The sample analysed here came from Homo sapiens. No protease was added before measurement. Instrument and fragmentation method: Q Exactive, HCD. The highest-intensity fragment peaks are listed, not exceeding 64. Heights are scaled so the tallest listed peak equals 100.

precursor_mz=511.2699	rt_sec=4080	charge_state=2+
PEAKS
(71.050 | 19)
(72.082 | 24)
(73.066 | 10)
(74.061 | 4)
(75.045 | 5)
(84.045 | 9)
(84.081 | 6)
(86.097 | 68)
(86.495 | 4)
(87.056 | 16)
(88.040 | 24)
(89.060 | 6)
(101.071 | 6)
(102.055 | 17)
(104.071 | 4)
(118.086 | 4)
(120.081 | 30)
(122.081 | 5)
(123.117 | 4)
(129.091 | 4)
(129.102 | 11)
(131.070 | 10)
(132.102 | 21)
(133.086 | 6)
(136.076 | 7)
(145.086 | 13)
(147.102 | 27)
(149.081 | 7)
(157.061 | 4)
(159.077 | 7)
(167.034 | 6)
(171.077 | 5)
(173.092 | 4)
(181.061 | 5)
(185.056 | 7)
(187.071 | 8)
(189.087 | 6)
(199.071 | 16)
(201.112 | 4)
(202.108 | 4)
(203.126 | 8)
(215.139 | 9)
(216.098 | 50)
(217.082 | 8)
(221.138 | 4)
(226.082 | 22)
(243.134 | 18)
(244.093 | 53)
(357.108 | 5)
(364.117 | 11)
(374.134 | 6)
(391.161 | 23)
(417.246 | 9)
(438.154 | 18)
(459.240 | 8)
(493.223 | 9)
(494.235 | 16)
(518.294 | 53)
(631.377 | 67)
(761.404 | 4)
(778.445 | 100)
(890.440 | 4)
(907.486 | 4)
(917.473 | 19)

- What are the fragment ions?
  132.102 [y1], 417.246 [y3], 518.294 [y4], 631.377 [y5], 778.445 [y6], 907.486 [y7], 244.093 [b2], 391.161 [b3], 890.440 [b7], 243.134 [y2-H2O], 226.082 [b2-H2O], 374.134 [b3-NH3], 87.056 [a1], 216.098 [a2], 215.139 [int LT], 74.061 [imm. T], 84.045 [imm. E-H2O], 86.097 [imm. L/I], 102.055 [imm. E], 120.081 [imm. F]

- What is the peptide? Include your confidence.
  NEFLTREL (prob. 99%)

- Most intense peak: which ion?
  Peak m/z 778.445 -> y6: the last 6 residues (FLTREL), charge 1+.

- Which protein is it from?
  Small ribosomal subunit protein uS3 (RPS3, P23396), residues 22 to 29.

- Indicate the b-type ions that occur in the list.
  b2, b3 and b7.